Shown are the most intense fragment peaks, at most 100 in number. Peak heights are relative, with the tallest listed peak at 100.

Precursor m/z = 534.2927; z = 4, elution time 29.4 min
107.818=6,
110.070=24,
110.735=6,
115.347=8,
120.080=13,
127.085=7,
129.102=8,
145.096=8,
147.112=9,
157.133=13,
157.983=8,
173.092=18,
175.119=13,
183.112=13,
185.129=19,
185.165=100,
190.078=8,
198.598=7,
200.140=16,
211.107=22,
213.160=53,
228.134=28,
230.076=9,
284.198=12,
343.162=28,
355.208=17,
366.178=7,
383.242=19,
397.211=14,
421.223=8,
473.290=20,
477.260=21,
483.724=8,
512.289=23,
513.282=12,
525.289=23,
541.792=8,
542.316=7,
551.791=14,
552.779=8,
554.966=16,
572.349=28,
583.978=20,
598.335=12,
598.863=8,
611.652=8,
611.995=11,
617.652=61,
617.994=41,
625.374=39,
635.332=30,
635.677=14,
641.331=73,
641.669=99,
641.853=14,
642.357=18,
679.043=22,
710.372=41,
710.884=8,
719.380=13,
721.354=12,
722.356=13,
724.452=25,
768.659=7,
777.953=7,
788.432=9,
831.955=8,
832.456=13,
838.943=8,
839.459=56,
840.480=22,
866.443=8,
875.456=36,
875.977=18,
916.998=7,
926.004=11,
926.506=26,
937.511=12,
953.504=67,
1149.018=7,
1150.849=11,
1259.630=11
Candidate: VLATSSGVHSLASGTGHVQVAR (very likely, 90%)
Precursor mass error: +5.9 ppm
Bond coverage: 13 of 21
Protein: Sialoadhesin (SIGLEC1, Q9BZZ2)
Location: 1385-1406
Fragment ions: 110.070 immonium H, 175.119 y1, 185.165 a2, 213.160 b2, 284.198 b3, 355.208 y6++, 473.290 y4, 541.792 y11++, 554.966 y17+++, 572.349 y5, 583.978 y18+++, 598.335 y12++, 617.652 y19+++, 641.331 y20+++, 641.669 y20+++ isotope, 641.853 y13++, 642.357 y13++ isotope, 710.372 y14++, 788.432 y16++, 866.443 y18-H2O++, 875.456 y18++

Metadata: Source species: Homo sapiens. Protein digestion was performed with trypsin. MS/MS fragmentation: HCD.